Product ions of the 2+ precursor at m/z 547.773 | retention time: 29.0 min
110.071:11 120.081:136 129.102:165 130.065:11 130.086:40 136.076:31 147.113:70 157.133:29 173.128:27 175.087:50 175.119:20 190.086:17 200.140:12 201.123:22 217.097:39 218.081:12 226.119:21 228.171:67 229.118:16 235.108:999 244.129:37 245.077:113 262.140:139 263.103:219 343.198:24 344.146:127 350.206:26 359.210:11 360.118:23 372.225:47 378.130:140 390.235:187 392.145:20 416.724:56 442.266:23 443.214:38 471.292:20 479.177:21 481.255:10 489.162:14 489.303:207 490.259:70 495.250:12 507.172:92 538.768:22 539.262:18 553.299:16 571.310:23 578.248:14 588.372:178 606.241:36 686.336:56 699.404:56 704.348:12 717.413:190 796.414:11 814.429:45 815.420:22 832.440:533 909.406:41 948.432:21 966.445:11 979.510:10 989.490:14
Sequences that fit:
#1 N[Deamidated]FDEVVKDK, 0.99
Intensity explained: 90% | Bond coverage: 8 of 8 | Precursor neutral mass: 1093.531 Da
Identified fragments:
  235.108 a2
  832.440 y7
  263.103 b2
  489.303 y4
  717.413 y6
  390.235 y3
  588.372 y5
  129.102 y1-H2O
  378.130 b3
  262.140 y2
  120.081 imm(F)
  344.146 DEV internal
  245.077 DE internal
  507.172 b4
  147.113 y1
  490.259 y8²⁺
  228.171 VK internal
  416.724 y7²⁺
  699.404 y6-H2O
  372.225 y3-H2O
  814.429 y7-H2O
  130.086 y1-NH3
  443.214 DEVV internal
  244.129 y2-H2O
  606.241 b5
  350.206 y6-H2O²⁺
  343.198 VKD internal
  442.266 VVKD internal
  360.118 b3-H2O
  815.420 y7-NH3
  201.123 EV-CO internal
  538.768 precursor-H2O²⁺
  948.432 b8
  479.177 a4
  392.145 FDE internal
  471.292 y4-H2O
  539.262 precursor-NH3²⁺
  229.118 EV internal
  578.248 a5
  489.162 b4-H2O
  359.210 y6²⁺
  481.255 y8-H2O²⁺
  979.510 y8

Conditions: Enzymatic digestion was performed using trypsin. Recorded on Orbitrap Fusion Lumos.